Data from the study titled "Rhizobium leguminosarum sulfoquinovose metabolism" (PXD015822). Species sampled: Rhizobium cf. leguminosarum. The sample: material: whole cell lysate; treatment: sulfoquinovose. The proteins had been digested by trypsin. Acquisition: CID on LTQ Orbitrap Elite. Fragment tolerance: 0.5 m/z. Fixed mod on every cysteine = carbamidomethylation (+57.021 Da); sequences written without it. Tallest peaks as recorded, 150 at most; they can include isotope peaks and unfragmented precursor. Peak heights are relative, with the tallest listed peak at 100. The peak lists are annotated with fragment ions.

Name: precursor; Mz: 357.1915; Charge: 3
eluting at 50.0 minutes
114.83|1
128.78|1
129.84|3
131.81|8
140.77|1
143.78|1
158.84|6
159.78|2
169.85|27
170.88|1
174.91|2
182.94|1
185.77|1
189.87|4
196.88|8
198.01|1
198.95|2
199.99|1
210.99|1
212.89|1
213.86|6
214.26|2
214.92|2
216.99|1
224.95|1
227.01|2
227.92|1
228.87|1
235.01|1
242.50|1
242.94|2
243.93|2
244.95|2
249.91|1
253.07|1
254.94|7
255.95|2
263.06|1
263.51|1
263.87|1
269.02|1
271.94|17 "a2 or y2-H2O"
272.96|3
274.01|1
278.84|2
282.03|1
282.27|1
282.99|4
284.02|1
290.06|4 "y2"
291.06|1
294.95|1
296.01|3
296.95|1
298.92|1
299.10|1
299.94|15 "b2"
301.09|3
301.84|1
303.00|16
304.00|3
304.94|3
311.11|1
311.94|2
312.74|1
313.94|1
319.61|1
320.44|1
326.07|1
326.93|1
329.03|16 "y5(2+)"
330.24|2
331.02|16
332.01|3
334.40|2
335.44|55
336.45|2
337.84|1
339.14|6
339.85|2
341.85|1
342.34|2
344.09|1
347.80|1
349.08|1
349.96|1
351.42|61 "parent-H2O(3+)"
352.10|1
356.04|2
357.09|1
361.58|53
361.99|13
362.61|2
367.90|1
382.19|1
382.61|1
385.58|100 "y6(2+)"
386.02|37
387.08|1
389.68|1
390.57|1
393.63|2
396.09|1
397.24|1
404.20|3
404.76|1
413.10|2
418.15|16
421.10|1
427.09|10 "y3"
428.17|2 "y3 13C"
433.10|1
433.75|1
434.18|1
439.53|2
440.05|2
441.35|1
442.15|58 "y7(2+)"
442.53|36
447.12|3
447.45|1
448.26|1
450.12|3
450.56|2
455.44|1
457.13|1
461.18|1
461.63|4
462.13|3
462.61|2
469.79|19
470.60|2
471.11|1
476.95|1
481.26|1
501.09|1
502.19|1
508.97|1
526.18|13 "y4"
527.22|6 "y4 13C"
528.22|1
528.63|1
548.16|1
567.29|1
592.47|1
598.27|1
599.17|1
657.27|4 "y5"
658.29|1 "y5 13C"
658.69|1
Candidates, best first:
1. WLLMVHDR: good
Modifications: none | Chemical formula: C49H76N14O11S | Calculated mass: 1068.5539 Da | Error: -1.1 ppm | Intensity explained: 38% | Backbone bonds with an ion: 6 of 7 | Neutral mass: 1068.553 Da | Order taken from the database: D7-R8